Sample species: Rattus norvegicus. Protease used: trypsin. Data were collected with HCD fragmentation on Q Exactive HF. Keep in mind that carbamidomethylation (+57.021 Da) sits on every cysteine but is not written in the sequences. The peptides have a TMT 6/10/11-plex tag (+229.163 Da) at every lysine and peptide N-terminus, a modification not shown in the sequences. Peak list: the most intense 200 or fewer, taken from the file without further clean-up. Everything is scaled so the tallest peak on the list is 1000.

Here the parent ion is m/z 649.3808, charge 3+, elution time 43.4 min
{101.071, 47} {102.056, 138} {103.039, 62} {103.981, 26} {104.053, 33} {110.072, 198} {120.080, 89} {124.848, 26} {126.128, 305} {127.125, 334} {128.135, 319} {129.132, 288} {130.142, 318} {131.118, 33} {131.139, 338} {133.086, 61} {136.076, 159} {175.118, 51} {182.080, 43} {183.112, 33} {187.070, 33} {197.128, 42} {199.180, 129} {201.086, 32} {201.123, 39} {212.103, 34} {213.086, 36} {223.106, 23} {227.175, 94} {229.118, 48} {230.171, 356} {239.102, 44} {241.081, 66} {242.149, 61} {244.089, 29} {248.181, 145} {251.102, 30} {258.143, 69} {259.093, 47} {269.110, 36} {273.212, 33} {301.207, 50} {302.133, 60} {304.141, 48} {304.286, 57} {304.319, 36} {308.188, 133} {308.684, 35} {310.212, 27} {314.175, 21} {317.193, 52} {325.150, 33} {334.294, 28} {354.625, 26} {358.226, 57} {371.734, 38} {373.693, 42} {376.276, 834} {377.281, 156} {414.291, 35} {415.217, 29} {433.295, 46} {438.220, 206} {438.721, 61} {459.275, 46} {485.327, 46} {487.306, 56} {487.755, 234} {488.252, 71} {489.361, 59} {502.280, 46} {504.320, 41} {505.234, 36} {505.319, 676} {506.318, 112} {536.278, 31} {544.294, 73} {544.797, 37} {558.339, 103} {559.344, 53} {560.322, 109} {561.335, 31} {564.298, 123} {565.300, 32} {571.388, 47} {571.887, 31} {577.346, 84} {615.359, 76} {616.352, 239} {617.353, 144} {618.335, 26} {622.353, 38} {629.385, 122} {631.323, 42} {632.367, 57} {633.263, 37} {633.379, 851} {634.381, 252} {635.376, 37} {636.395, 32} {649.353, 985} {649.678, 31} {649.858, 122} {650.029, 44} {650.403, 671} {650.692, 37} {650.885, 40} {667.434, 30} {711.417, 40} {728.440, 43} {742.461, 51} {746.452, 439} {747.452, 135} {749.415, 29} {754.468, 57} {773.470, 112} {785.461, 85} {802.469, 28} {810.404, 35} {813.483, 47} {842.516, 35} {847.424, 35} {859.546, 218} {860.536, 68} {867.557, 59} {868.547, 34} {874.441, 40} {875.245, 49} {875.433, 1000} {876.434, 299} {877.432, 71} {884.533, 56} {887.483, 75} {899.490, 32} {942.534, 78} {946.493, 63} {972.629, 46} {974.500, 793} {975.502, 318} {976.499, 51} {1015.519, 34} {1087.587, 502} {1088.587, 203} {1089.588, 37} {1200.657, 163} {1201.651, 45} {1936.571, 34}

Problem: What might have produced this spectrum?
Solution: QTTGEEVLLIQEK
Confidence: 99%

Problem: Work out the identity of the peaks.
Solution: 376.276 = y1, 505.319 = y2, 633.379 = y3, 317.193 = y3^2, 746.452 = y4, 859.546 = y5, 972.629 = y6, 358.226 = b1, 459.275 = b2, 560.322 = b3, 875.433 = b6, 974.500 = b7, 1087.587 = b8, 1200.657 = b9, 487.306 = y2-H2O, 615.359 = y3-H2O, 616.352 = y3-NH3, 308.188 = y3-H2O^2, 308.684 = y3-NH3^2, 728.440 = y4-H2O, 842.516 = y5-NH3, 187.070 = GE internal, 199.180 = LL-CO internal, 201.123 = EV-CO internal, 227.175 = LL internal, 229.118 = EV internal, 241.081 = EE-H2O internal, 242.149 = IQ internal, 259.093 = EE internal, 101.071 = immonium Q, 102.056 = immonium E, 230.171 = intact tag, 126.128 = tag reporter, 127.125 = tag reporter, 128.135 = tag reporter, 129.132 = tag reporter, 130.142 = tag reporter, 131.139 = tag reporter, 377.281 = y1 isotope, 617.353 = y3-NH3 isotope, 634.381 = y3 isotope, 747.452 = y4 isotope, 876.434 = b6 isotope, 877.432 = b6 2nd isotope, 975.502 = b7 isotope, 976.499 = b7 2nd isotope, 1088.587 = b8 isotope, 1089.588 = b8 2nd isotope, 1201.651 = b9 isotope

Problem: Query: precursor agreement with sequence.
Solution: Taking 649.3785 as the calculated m/z, the error equals +3.5 ppm.